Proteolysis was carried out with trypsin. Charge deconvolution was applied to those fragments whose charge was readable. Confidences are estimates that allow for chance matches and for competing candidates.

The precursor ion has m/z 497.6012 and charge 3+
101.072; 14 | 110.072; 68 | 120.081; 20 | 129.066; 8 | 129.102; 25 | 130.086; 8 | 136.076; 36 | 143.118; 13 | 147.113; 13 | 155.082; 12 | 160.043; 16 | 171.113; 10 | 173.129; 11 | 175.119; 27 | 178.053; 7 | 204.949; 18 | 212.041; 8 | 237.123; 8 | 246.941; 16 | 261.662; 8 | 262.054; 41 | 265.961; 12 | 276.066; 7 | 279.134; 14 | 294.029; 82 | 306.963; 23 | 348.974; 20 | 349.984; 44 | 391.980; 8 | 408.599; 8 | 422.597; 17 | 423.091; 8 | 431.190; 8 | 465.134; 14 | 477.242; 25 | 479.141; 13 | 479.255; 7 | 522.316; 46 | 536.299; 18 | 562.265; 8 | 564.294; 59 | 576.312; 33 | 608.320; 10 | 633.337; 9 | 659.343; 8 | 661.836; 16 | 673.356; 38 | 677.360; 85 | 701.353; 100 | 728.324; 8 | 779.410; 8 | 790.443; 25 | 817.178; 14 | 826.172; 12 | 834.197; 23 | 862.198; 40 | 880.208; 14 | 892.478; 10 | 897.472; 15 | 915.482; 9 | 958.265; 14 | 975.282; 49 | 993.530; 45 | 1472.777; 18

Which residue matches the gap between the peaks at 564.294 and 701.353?
A gap of 137.059 fits histidine (H), residue mass 137.059.

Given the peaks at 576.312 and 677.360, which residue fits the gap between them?
Taking the difference yields 101.048, in agreement with threonine (T), residue mass 101.048.

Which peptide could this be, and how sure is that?
RPFYHLTVTNSR
Confidence: 0.99
Alternative assignments: none

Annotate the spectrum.
110.072 → imm H
120.081 → imm F
136.076 → imm Y
175.119 → y(1)
477.242 → y(4)
536.299 → a(4)
564.294 → b(4)
576.312 → y(5)
659.343 → y(6)-H2O
673.356 → a(5)
677.360 → y(6)
701.353 → b(5)
790.443 → y(7)
897.472 → b(7)-H2O
915.482 → b(7)

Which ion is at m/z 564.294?
The signal at m/z 564.294 corresponds to b(4), namely the first 4 residues (RPFY), charge 1+.

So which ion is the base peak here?
It is b(5) at m/z 701.353: the first 5 residues (RPFYH), charge 1+.

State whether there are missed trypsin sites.
No, none.

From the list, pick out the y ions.
y1, y4, y5, y6 and y7.